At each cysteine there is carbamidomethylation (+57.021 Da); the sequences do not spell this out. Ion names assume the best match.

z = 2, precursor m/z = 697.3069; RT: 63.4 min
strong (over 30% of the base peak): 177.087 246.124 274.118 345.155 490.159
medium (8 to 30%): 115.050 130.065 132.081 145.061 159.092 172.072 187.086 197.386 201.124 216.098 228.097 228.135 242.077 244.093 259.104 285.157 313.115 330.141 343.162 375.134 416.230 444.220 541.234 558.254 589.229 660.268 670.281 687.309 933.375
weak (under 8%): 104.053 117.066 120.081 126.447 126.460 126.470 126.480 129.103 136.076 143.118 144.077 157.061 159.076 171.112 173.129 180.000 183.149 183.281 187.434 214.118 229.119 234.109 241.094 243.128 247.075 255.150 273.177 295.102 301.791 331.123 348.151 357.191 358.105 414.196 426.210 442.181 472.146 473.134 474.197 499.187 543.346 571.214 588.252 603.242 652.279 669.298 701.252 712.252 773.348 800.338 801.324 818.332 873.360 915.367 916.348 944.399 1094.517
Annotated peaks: 177.087 y2 +SA; 234.109 y3 +G; 348.151 y4 +N; 274.118 b2 +SW; 345.155 b3 +A; 444.220 b4 +V; 687.309 b6 +NE; 933.375 b8 +MD; 159.076 y2-H2O; 216.098 y3-H2O; 330.141 y4-H2O; 331.123 y4-NH3; 558.254 y6-H2O; 818.332 y8-H2O; 426.210 b4-H2O; 541.234 b5-NH3; 669.298 b6-H2O; 670.281 b6-NH3; 800.338 b7-H2O; 801.324 b7-NH3; 915.367 b8-H2O; 916.348 b8-NH3; 246.124 a2; 416.230 a4; 117.066 int. GS-CO; 143.118 int. AV-CO; 144.077 int. NG-CO; 145.061 int. GS; 171.112 int. AV; 172.072 int. NG; 201.124 int. DI-CO; 214.118 int. VN; 228.135 int. IN; 229.119 int. DI; 241.094 int. NGS-H2O; 244.093 int. NE; 247.075 int. MD; 259.104 int. NGS; 285.157 int. AVN; 343.162 int. VNE; 357.191 int. WAV; 375.134 int. NEM; 414.196 int. AVNE; 490.159 int. NEMD; 104.053 imm M; 159.092 imm W
Candidate peptides:
#1 SWAVNEMDINGSA (confidence 99%)
Modifications: none
Error: +0.9 ppm
Matched intensity: 72%
Cleavages seen: 8 of 12
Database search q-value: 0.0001
Source protein: Presequence protease, mitochondrial (SMACR_03968, A0A8S9A362)
Organism: Sordaria macrospora
Measured neutral mass: 1392.599 Da
Order taken from the database: S1-W2, N5-E6, M7-D8, S12-A13

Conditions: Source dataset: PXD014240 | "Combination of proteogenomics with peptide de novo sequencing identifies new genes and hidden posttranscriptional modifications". Sample source (organism): Sordaria macrospora. Experimental condition: strain: R19027 (wild type); genotype: wild type; genome: PRJNA391581; material: mycelium; time: 7 days; medium: BMM liquid medium; method: trypsin digestion, pH 8. Proteins were digested with trypsin.